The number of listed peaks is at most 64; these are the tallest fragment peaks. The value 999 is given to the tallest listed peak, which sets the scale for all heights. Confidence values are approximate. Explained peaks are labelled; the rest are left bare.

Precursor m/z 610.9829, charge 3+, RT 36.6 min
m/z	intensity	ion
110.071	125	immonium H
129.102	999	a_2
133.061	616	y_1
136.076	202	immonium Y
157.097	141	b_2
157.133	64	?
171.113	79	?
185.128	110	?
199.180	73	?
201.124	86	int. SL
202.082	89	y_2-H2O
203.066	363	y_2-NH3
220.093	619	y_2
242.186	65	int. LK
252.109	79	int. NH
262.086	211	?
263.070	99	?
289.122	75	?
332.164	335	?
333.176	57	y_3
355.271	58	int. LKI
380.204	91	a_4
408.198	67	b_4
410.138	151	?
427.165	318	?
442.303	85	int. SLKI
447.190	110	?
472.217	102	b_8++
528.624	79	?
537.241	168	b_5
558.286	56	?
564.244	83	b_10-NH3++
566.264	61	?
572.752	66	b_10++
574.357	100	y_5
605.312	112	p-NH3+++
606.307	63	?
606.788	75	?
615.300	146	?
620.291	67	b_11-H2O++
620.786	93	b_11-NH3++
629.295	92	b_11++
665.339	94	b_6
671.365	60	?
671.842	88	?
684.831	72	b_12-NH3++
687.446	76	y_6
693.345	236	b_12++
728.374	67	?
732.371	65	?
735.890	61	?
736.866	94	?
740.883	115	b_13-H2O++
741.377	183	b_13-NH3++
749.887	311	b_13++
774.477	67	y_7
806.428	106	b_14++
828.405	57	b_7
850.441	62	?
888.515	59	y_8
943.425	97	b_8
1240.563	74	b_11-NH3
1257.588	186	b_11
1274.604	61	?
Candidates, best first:
1) GVNHEKYDNSLKIISN - 99%
Elemental formula: C79H127N23O27
Mass error: -0.2 ppm
Matched intensity: 70%
Bonds covered: 13 of 15
From protein: Glyceraldehyde-3-phosphate dehydrogenase (GAPDH, P04406)
Location: 134-149
Order not shown by the fragments: G1-V2, N3-H4

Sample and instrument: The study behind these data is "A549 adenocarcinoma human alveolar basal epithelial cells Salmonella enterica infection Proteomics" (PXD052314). Organisms in this study: Escherichia coli and Homo sapiens. No protease was added before measurement. The instrument was Orbitrap Exploris 480, and the fragmentation method was HCD.